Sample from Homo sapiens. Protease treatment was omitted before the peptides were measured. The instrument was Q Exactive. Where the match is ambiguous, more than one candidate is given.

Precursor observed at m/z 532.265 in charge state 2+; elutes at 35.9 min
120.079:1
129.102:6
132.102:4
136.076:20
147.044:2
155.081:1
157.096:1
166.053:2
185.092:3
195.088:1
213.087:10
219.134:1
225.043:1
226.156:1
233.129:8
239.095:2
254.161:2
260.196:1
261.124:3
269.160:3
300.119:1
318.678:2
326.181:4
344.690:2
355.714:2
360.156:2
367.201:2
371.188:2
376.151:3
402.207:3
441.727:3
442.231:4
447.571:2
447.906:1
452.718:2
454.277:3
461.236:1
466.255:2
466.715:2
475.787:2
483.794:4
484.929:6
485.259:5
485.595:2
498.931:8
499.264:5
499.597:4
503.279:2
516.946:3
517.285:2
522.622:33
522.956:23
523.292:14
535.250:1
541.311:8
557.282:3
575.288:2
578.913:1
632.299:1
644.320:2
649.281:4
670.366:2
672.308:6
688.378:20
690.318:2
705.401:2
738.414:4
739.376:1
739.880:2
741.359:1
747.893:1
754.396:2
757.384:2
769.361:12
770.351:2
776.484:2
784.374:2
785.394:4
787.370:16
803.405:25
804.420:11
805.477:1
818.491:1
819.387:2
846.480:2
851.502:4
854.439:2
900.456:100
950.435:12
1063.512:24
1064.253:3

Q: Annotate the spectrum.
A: y1 (132.102) | y2 (269.160) | y3 (326.181) | y4 (454.277) | y5 (541.311) | y6 (688.378) | y6++ (344.690) | y7 (803.405) | y7++ (402.207) | y8 (900.456) | b2 (261.124) | b3 (376.151) | b8++ (466.715) | y5-H2O (523.292) | y6-H2O (670.366) | y7-H2O (785.394) | y8-H2O++ (441.727) | a2 (233.129) | PD-CO internal (185.092) | GH internal (195.088) | PD internal (213.087) | PDF internal (360.156) | imm(F) (120.079) | imm(Y) (136.076)

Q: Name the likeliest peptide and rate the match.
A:
  YPDFSKGHL | secure

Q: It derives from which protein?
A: Tumor necrosis factor alpha-induced protein 2 (TNFAIP2, Q03169), residues 604 to 612.

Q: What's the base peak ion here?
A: Assignment for m/z 900.456: y8, i.e. the last 8 residues (PDFSKGHL), charge 1+.

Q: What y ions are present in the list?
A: y1, y2, y3, y4, y5, y6, y7 and y8.

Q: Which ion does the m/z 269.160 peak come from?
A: The signal at m/z 269.160 corresponds to y2, namely the last 2 residues (HL), charge 1+.